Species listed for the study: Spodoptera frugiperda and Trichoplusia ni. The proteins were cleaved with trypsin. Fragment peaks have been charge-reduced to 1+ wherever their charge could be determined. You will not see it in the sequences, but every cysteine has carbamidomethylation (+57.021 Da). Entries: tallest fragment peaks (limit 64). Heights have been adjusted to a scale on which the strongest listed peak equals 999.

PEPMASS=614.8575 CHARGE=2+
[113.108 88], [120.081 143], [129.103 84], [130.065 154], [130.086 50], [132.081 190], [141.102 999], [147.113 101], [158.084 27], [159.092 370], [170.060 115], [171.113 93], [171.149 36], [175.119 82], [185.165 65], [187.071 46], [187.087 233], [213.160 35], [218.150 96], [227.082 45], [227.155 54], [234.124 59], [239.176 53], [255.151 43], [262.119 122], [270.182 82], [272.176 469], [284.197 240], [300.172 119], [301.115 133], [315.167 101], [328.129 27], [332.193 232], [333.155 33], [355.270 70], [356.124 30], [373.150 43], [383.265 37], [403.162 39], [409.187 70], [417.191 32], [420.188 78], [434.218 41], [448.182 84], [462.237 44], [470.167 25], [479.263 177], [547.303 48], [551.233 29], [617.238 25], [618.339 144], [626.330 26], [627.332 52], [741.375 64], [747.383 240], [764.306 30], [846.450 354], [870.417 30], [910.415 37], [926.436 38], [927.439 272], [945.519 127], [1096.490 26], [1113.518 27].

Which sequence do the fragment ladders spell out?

With a charge of 2+, the precursor at m/z 614.8575 amounts to 1227.700 Da as a neutral molecule.

y series, C-terminal end first, starting from the mass of water plus a proton (19.018):
y1 175.119: +156.101 = R
y3 434.218: +259.099 = a gap that fits C(+57.02) + V, or M + Q (order open)
y4 547.303: +113.085 = L/I
y5 618.339: +71.036 = A
y6 747.383: +129.044 = E
y7 846.450: +99.067 = V
y8 945.519: +99.069 = V
Subtracting the last y ion from MH+: 283.19 = residues left unassigned

b fragments, read from the N-terminus, starting with one proton (1.007):
b2 171.113: +170.106 = a gap that fits A + V, or G + L/I (order open)
b3 284.197: +113.084 = L/I
b4 383.265: +99.068 = V

Sequence with mass gaps: [170.106 Da]LVVEAL[259.099 Da]R. L = Leu or Ile.

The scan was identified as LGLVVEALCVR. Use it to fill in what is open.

170.106: LG, 170.106 by calculation
259.099: C(cam)V, 259.099 by calculation
Peptide mass: 1227.701 Da (calculated).

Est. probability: 0.99
Peak annotations:
y1: 175.119
y3: 434.218
y4: 547.303
y5: 618.339
y6: 747.383
y7: 846.450
y8: 945.519
b2: 171.113
b3: 284.197
b4: 383.265
y3-NH3: 417.191
a4: 355.270
internal GLV: 270.182